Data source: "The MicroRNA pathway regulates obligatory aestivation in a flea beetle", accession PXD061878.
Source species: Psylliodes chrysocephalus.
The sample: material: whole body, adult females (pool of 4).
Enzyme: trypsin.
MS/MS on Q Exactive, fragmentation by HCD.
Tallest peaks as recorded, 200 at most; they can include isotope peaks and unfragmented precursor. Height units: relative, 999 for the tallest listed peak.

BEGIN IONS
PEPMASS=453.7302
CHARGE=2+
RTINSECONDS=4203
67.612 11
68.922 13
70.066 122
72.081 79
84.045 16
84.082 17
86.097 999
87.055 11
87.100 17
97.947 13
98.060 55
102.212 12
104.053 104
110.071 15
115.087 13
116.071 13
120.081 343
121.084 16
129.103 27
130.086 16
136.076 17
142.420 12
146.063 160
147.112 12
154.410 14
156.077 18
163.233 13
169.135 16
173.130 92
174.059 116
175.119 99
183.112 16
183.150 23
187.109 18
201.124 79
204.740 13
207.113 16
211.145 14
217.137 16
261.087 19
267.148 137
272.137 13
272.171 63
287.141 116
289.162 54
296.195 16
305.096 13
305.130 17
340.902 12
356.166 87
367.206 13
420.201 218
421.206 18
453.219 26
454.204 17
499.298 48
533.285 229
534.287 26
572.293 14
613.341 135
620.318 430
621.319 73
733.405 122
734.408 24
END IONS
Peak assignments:
| m/z | ion |
|---|---|
| 175.119 | y1 |
| 289.162 | y2 |
| 420.201 | y3 |
| 533.285 | y4 |
| 267.148 | y4++ |
| 620.318 | y5 |
| 733.405 | y6 |
| 367.206 | y6++ |
| 174.059 | b1 |
| 287.141 | b2 |
| 272.137 | y2-NH3 |
| 356.166 | b3-H2O |
| 146.063 | a1 |
| 173.130 | internal LS-CO |
| 183.112 | internal LS-H2O |
| 201.124 | internal LS |
| 86.097 | imm. L/I |
| 87.055 | imm. N |
| 104.053 | imm. M |
| 87.100 | imm. L/I isotope |
| 421.206 | y3 isotope |
| 534.287 | y4 isotope |
| 621.319 | y5 isotope |
| 734.408 | y6 isotope |
Best candidate: (ac)-MLSLMNR
Probability correct: 0.99
Theoretical neutral mass: 905.4463 Da; Precursor error: -0.5 ppm; Bonds covered: 6 of 6; Precursor neutral mass: 905.446 Da